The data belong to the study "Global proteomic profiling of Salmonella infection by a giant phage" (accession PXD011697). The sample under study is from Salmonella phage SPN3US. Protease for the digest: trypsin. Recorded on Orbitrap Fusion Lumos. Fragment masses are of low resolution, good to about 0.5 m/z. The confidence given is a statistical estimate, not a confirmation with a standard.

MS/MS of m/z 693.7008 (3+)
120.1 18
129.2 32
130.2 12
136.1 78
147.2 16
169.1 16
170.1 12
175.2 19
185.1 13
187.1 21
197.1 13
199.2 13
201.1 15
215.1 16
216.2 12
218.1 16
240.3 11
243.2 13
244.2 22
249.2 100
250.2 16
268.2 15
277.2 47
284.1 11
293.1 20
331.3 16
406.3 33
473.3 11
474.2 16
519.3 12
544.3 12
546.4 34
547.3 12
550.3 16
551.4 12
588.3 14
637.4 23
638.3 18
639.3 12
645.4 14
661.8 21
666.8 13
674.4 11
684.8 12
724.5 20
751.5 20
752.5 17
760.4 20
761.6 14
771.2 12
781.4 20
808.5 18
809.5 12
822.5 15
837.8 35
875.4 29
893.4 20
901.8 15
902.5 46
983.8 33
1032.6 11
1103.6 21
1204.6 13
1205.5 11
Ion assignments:
249.2: a2
136.1: imm Y
277.2: b2
902.5: y16++
837.8: y15++
546.4: y5
406.3: b3
983.8: y17++
129.2: y1-H2O
1103.6: y10
781.4: y14++
760.4: y7
724.5: y13++
147.2: y1
331.3: y3
218.1: y2
201.1: y2-NH3
645.4: y6
1204.6: y11 or b10
666.8: y12++
519.3: b4
547.3: y5 iso1
First choice: IYELLDKTDIDDVSQLAK (near certain)
Mods: none
Formula: C92H151N21O33
Theoretical neutral mass: 2078.0783 Da
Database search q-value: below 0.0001
Observed mass: 2078.081 Da